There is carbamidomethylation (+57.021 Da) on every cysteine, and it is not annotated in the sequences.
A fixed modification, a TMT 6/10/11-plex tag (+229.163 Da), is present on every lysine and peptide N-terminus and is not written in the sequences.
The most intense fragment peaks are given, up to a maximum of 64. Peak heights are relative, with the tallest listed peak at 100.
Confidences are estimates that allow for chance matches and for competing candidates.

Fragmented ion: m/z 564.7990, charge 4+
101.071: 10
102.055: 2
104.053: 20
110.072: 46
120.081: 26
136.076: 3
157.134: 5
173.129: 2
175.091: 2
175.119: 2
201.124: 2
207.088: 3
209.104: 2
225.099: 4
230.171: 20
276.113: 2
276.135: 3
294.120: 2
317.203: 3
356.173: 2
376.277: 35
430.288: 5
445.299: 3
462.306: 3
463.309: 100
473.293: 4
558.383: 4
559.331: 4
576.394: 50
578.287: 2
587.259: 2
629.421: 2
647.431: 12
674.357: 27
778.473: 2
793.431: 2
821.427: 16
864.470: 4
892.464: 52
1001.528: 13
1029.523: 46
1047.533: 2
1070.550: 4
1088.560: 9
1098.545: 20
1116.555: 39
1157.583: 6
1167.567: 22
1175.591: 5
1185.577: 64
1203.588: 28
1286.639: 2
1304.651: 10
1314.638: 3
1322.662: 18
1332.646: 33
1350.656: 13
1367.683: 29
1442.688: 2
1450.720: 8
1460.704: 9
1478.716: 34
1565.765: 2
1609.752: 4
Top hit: SIEDFAHSSFQMALSK, probability 99%
Modified residues: only the fixed ones; Molecular formula: C95[13C]8H160N22[15N]2O30S; Mass error: +0.3 ppm; Matched intensity: 88%; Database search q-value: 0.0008; From protein: Isocitrate dehydrogenase [NADP] cytoplasmic (IDH1, O75874); Position in protein: 188-203; Measured neutral mass: 2255.167 Da
Assigned peaks:
y1+: 376.277
y2+: 463.309
y3+: 576.394
y4+: 647.431
y5+: 778.473
b1+: 317.203
b2+: 430.288
b3+: 559.331
b4+: 674.357
b5+: 821.427
b6+: 892.464
b7+: 1029.523
b8+: 1116.555
b9+: 1203.588
b10+: 1350.656
b11+: 1478.716
b12+: 1609.752
y2-H2O+: 445.299
y3-H2O+: 558.383
y4-H2O+: 629.421
b8-H2O+: 1098.545
b9-H2O+: 1185.577
b10-H2O+: 1332.646
b11-H2O+: 1460.704
a5+: 793.431
a6+: 864.470
a7+: 1001.528
a8+: 1088.560
a9+: 1175.591
a10+: 1322.662
a11+: 1450.720
internal-LS-CO: 173.129
internal-LS: 201.124
internal-HS-H2O: 207.088
internal-AH: 209.104
internal-HS: 225.099
internal-FQ: 276.135
internal-FAH: 356.173
immonium Q: 101.071
immonium E: 102.055
immonium M: 104.053
immonium H: 110.072
immonium F: 120.081
tag ion: 230.171

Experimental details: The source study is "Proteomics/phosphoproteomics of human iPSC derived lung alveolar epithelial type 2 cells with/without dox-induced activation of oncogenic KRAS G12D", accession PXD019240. Sample source (organism): Homo sapiens. Conditions of this sample: strain: iPSC line with NKX2-1 GFP and SFTPC tdTomato reporters; material: iPSC-derived alveolar epithelial type 2 cells; genotype: doxycycline-inducible KRAS G12D in AAVS1; extract: whole proteome; tmt mix: doxycycline vs vehicle. Peptides were produced with trypsin as the protease. These spectra were measured on Q Exactive HF-X. Fragments with a clear isotope pattern were recalculated as singly charged ions.